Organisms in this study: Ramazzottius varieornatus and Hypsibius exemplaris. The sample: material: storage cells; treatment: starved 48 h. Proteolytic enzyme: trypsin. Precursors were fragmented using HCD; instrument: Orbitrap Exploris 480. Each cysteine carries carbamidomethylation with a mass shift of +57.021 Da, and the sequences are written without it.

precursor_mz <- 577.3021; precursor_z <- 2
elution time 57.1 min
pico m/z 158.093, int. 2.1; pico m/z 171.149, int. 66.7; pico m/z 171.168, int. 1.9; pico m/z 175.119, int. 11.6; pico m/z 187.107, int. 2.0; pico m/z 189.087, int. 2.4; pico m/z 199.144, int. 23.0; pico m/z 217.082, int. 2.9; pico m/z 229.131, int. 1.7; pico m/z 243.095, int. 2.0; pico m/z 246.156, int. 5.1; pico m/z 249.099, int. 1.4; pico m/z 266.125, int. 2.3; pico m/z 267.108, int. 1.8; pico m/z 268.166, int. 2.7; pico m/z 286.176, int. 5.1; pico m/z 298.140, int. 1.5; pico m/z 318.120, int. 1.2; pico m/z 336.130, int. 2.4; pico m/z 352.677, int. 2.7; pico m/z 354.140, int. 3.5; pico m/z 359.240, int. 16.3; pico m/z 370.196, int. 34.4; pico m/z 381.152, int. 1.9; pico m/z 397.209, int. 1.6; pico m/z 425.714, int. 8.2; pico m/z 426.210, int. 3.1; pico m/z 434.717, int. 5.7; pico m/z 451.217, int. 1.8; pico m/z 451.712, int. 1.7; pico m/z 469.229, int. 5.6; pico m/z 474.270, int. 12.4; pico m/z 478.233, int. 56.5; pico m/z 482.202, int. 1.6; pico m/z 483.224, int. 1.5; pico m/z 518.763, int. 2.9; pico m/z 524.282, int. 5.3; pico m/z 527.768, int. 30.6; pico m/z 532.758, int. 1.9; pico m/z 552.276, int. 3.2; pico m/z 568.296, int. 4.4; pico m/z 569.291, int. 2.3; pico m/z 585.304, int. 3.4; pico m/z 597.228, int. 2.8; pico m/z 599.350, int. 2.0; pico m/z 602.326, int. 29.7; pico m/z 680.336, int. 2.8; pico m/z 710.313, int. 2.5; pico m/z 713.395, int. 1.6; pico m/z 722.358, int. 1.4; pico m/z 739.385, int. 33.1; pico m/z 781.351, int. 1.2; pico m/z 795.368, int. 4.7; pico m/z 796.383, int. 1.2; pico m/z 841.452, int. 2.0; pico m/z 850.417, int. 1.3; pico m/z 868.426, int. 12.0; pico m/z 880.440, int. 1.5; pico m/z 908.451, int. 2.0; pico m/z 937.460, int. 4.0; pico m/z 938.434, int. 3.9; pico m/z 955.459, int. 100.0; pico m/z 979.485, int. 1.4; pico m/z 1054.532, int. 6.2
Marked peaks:
y1-17 158.093
a2 171.149
y1 175.119
internal VS 187.107
internal SE-28 189.087
b2 199.144
internal SE 217.082
y2-17 229.131
y2 246.156
internal EH-18 249.099
internal HQ 266.125
internal EH 267.108
b3-18 268.166
b3 286.176
internal SEH-18 336.130
internal SEH 354.140
y3 359.240
y6(2+) 370.196
internal HQD 381.152
b4-18 397.209
y7-18(2+) 425.714
y7(2+) 434.717
y8-18(2+) 469.229
y4 474.270
y8(2+) 478.233
internal SEHQ 482.202
y9-18(2+) 518.763
a5 524.282
y9(2+) 527.768
b5 552.276
parent-18(2+) 568.296
y5-17 585.304
y5 602.326
b6 680.336
y6-17 722.358
y6 739.385
b7 795.368
y7-18 850.417
y7 868.426
b8 908.451
y8-17 938.434
y8 955.459
b9 979.485
y9 1054.532
Sequences that fit:
#1 VVSEHQDIAR | 99%
Mods: none
Molecular formula: C48H80N16O17
Precursor error: +0.8 ppm
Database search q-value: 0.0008
Source protein: Vitellogenin domain-containing protein (RvY_01091-1, A0A1D1UL60)
Location: 2976-2985
Taxon: Ramazzottius varieornatus
Residues the ladder does not order: none